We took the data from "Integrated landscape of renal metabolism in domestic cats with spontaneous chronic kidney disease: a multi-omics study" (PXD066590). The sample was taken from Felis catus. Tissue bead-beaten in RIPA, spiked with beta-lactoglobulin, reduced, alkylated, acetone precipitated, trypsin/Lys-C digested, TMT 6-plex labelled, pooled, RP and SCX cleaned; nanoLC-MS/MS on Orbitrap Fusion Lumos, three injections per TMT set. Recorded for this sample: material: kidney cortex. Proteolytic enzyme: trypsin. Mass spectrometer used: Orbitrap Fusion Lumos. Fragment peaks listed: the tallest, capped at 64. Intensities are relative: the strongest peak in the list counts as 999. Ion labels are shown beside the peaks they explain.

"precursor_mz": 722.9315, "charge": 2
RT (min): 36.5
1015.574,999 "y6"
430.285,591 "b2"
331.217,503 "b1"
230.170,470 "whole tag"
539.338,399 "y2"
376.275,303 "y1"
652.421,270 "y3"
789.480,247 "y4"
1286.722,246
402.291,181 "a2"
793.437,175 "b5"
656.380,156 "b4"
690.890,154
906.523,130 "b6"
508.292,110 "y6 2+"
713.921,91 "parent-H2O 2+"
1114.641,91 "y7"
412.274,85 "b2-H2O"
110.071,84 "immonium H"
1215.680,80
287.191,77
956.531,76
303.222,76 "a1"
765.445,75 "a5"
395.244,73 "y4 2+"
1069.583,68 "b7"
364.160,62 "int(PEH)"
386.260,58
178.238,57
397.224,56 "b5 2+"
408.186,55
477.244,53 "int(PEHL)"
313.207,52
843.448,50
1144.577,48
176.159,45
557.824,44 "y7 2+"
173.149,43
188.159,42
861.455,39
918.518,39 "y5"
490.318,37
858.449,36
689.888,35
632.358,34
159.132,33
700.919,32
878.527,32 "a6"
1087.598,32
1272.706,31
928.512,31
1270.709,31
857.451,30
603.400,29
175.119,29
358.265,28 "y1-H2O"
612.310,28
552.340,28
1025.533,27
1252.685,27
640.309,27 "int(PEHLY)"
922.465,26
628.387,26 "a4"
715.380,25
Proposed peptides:
* [+229.1629]-TVPEHLYK[+229.1629], 99%
Mods: a TMT 6/10/11-plex tag on the N-terminus and a TMT 6/10/11-plex tag on K8
Molecular formula: C62[13C]8H111N13[15N]2O17
Monoisotopic mass: 1443.8491 Da
Mass error: -0.5 ppm
Explained intensity: 76%
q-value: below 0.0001
Source protein: Endoribonuclease LACTB2 (LACTB2, A0ABI7W6X0)
Measured neutral mass: 1443.848 Da
Order taken from the database: none